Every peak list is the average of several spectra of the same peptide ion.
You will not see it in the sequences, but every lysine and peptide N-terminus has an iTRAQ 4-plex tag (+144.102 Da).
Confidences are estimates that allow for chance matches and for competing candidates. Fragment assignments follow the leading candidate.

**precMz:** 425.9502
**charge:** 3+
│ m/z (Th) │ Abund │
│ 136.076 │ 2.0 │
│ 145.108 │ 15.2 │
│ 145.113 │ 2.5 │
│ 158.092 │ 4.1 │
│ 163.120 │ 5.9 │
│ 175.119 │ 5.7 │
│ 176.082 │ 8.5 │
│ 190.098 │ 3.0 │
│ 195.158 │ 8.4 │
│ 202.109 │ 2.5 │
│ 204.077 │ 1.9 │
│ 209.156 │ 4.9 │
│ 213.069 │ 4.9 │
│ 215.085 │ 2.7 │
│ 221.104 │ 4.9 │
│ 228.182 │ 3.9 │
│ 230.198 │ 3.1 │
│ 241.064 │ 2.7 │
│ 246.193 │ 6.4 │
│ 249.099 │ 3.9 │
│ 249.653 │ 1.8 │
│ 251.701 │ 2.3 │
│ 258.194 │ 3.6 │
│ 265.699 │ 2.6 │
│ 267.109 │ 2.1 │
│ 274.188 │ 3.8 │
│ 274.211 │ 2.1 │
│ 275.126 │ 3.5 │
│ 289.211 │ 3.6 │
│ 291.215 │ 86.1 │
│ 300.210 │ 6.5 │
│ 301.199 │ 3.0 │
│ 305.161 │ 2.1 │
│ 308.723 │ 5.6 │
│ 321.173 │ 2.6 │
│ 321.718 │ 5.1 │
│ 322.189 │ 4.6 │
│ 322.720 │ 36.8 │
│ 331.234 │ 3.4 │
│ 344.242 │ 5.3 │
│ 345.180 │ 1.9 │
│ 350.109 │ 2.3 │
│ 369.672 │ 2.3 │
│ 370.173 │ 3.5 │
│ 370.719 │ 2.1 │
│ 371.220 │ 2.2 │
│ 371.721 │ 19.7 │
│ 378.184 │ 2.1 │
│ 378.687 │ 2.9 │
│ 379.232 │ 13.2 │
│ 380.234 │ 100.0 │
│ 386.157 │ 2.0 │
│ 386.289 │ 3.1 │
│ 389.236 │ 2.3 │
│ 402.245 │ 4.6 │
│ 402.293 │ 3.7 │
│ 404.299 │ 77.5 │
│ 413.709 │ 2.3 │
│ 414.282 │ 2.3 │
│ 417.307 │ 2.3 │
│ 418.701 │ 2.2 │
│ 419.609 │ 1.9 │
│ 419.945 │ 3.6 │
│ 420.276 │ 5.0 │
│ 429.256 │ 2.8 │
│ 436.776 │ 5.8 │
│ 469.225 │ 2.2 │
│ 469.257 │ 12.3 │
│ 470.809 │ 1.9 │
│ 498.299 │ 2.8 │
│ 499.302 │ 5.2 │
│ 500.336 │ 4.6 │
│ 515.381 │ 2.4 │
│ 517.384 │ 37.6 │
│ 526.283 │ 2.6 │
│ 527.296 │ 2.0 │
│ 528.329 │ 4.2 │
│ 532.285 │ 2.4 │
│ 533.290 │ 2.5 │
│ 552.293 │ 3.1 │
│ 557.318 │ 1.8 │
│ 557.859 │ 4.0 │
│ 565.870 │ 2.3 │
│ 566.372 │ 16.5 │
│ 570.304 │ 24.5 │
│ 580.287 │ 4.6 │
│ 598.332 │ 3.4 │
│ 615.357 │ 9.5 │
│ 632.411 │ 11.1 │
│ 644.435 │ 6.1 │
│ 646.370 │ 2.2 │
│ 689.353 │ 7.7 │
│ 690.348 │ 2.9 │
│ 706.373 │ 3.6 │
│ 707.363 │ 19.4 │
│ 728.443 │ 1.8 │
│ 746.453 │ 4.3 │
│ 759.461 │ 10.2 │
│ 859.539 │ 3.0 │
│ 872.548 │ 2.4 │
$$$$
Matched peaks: 291.215 [y1 +K] | 404.299 [y2 +I] | 517.384 [y3 +L] | 632.411 [y4 +D] | 746.453 [y5 +N] | 859.539 [y6 +L] | 417.307 [b1 +K] | 209.156 [b1++] | 265.699 [b2++ +L] | 644.435 [b3 +N] | 322.720 [b3++] | 759.461 [b4 +D] | 380.234 [b4++] | 872.548 [b5 +L] | 436.776 [b5++] | 274.188 [y1-NH3] | 386.289 [y2-H2O] | 728.443 [y5-H2O] | 371.721 [b4-NH3++] | 419.945 [precursor-H2O+++] | 420.276 [precursor-NH3+++] | 145.108 [intact tag]
Peptide: KLNDLIK - 0.99
Residues whose order the peaks leave open: none

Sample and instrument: Material from Plasmodium falciparum was analysed. Precursor fragmentation: HCD.